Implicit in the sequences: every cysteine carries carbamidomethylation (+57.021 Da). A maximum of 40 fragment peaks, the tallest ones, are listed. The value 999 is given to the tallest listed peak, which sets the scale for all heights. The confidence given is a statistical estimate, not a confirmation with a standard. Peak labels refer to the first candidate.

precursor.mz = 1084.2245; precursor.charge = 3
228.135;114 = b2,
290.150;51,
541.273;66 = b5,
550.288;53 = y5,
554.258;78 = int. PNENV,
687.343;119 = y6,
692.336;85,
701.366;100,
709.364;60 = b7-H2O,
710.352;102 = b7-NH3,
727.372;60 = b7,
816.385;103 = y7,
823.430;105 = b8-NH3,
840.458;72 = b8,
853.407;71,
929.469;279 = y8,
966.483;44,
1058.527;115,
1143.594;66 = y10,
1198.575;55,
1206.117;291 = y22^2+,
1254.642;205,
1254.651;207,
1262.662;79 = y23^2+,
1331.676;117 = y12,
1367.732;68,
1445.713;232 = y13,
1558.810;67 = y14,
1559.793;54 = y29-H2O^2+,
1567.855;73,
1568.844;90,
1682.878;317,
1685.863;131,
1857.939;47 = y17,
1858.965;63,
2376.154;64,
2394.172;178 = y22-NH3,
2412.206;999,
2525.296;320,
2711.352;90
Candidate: NLGQQSVIPNENVGELLNSTTILEHNTTSK (good)
Modified residues: none; Calculated mass: 3249.6477 Da; Precursor mass error: +1.2 ppm; Bonds covered: 13 of 29; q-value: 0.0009; From protein: Signal transducer and activator of transcription 6 isoform X1 (stat6, A0AC58IJ02); Position in protein: 364-393; Residues the ladder does not order: N1-L2, G3-Q5, S6-V7, P9-V13, G14-L16, S19-T20, T21-I22, N26-K30

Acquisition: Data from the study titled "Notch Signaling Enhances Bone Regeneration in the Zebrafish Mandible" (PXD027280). Biological source: Danio rerio. Homogenized mandible tissue protein (200 µg) digested by FASP with LysC and trypsin, C18 desalted; nanoUPLC 180 min reversed-phase gradient on Q Exactive HF, positive ESI, Top15 data-dependent HCD. Peptides were generated by digestion with trypsin. The data come from Q Exactive HF. Fragment peaks have been charge-reduced to 1+ wherever their charge could be determined.